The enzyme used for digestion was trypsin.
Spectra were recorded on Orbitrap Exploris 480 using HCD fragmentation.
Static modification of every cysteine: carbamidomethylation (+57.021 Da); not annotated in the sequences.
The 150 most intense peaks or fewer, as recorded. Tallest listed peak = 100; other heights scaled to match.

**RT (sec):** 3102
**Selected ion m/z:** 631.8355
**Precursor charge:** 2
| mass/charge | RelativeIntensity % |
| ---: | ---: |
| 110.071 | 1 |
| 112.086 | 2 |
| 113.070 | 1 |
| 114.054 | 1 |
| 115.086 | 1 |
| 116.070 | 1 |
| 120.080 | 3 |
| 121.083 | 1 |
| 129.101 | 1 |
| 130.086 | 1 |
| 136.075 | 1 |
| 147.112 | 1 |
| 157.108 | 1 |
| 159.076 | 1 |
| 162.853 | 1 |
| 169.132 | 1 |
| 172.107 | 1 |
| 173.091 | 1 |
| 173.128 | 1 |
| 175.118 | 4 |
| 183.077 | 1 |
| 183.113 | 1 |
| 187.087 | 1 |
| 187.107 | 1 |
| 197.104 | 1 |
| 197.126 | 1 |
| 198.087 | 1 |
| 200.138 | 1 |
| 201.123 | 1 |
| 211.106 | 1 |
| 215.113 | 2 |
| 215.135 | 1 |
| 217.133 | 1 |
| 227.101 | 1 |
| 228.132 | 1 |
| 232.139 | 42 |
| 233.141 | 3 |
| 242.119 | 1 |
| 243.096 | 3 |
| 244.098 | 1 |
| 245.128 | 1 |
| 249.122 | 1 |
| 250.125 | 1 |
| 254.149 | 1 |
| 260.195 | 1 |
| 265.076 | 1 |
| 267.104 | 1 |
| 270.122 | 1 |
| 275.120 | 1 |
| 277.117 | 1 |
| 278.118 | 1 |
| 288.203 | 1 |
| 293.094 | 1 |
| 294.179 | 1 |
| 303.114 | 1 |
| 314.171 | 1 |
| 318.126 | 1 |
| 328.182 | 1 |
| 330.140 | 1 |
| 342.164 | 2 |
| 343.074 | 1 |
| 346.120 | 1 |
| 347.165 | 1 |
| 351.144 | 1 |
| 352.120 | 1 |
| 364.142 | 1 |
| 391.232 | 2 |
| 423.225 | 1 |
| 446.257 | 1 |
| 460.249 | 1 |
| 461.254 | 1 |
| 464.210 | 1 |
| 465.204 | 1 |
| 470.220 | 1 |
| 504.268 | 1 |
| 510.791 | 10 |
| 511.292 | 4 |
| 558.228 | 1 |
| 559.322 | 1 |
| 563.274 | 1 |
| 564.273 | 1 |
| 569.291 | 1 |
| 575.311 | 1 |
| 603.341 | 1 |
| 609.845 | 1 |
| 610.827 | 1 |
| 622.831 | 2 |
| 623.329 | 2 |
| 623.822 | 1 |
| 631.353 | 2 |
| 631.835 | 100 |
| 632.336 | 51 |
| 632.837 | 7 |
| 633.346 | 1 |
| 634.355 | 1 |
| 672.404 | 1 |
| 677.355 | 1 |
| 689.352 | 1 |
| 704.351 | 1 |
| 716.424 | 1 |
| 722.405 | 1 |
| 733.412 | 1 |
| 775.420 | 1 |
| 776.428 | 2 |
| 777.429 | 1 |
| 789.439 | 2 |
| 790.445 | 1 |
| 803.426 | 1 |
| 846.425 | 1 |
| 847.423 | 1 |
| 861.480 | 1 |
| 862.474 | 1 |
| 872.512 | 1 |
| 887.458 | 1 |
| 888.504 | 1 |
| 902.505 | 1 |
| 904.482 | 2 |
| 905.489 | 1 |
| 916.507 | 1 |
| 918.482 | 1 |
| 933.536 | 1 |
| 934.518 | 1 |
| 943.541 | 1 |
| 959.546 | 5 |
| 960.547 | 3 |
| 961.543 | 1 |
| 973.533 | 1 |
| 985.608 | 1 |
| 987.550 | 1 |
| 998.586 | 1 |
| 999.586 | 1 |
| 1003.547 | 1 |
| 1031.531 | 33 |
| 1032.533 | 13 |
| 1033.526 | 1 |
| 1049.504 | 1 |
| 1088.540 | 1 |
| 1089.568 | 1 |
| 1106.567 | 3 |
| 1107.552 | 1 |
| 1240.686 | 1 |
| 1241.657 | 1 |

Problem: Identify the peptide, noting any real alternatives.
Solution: RLFPMSALDGR [good]

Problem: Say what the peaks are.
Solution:
imm R-NH3	112.086
imm F	120.080
imm F isotope	121.083
y1-H2O	157.108
internal SA	159.076
y1	175.118
y2-NH3	215.113
internal FP-CO	217.133
y2	232.139
y2 isotope	233.141
internal FP	245.128
b5-H2O²⁺	314.171
y3-NH3	330.140
y3	347.165
y4	460.249
precursor-H2O²⁺	622.831
precursor-NH3²⁺	623.329
precursor²⁺	631.835
precursor²⁺ isotope	632.336
precursor²⁺ 2nd isotope	632.837
b7	803.426
y8	846.425
a8	888.504
b8	916.507
b9	1031.531
b9 isotope	1032.533
b10	1088.540
y10	1106.567

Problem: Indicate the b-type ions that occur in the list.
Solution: b7, b8, b9 and b10.

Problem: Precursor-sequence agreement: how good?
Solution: The m/z should be 631.8373 in theory, so the error is -2.9 ppm.

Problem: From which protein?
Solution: Serine/threonine-protein kinase MRCK alpha (CDC42BPA, Q5VT25), residues 1291 to 1301.

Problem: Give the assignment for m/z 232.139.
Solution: The peak at m/z 232.139 is assigned to y2, which represents the last 2 residues (GR), charge 1+.